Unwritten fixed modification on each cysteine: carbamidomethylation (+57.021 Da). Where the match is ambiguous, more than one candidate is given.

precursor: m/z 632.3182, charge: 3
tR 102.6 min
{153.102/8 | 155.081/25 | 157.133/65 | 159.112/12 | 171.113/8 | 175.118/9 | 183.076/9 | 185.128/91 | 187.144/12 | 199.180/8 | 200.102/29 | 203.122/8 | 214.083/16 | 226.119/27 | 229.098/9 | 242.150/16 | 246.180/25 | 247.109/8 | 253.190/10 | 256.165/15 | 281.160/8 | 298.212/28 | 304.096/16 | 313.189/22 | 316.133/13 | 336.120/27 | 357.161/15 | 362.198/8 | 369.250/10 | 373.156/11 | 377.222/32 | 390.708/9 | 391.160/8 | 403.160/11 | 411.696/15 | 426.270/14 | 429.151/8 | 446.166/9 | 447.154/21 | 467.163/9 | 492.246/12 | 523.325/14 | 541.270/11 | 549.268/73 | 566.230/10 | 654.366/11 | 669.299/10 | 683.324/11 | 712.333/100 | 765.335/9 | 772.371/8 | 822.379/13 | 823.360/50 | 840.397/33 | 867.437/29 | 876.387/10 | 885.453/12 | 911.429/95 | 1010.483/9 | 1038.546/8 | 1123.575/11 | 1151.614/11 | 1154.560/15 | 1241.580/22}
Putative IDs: {"IAIAGPMSGSVAQYGDMVK": "very high"}
Elemental formula: C82H135N21O26S2; Calculated monoisotopic mass: 1893.9329 Da; Mass error: -0.0 ppm; Explained intensity: 78%; Cleavages seen: 15 of 18; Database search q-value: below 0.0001; Protein's organism: Cupriavidus metallidurans; Neutral mass: 1893.933 Da
Fragment ions: 155.081: GP internal; 157.133: a2; 171.113: VA internal; 185.128: b2; 200.102: AQ internal; 226.119: AGP internal; 229.098: PM internal; 242.150: IAG internal; 246.180: y2; 256.165: AIA internal; 298.212: b3; 304.096: GDM internal; 313.189: AIAG internal; 316.133: PMS internal; 336.120: YGD internal; 357.161: AGPM internal; 369.250: b4; 373.156: GPMS internal; 377.222: y3; 411.696: y7-H2O²⁺; 426.270: b5; 467.163: YGDM internal; 492.246: y4; 523.325: b6; 549.268: y5; 654.366: b7; 712.333: y6; 822.379: y7-H2O; 823.360: y7-NH3; 840.397: y7; 867.437: b10-H2O; 885.453: b10; 911.429: y8; 1010.483: y9; 1154.560: y11; 1241.580: y12

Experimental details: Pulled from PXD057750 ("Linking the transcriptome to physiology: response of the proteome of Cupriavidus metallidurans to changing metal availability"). Sample from Cupriavidus metallidurans CH34. The sample: medium: Tris-buffered mineral salt medium with sodium gluconate. The protease used was trypsin. Peptides were fragmented with HCD and the spectra were recorded on Orbitrap Exploris 480.